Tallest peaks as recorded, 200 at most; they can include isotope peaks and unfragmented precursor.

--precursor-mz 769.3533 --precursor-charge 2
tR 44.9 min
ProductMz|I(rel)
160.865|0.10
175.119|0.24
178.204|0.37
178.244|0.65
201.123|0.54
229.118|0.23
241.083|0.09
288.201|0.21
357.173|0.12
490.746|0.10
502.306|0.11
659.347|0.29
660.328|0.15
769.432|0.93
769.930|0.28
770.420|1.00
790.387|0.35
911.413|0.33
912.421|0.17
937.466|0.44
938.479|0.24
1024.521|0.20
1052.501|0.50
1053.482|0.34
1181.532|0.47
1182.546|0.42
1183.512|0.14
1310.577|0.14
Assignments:
175.12  y1 +R
288.20  y2 +I
659.35  y6
790.39  y7 +M
937.47  y8 +F
1052.50  y9 +D
1181.53  y10 +E
229.12  b2 +DL
357.17  b3 +Q
201.12  a2
Peptide: DLQEDFMNGAEIR (99%)
Modified residues: none; Calculated mass: 1536.6879 Da; Share of listed intensity explained: 37%; Bond coverage: 8 of 12; Precursor neutral mass: 1536.692 Da

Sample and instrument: The sample was taken from Pyropia haitanensis. Conditions of this sample: material: thalli; treatment: desiccation to 5% relative water content. Proteins were digested with trypsin. Fragment spectra were generated by HCD and measured on Orbitrap Fusion Lumos.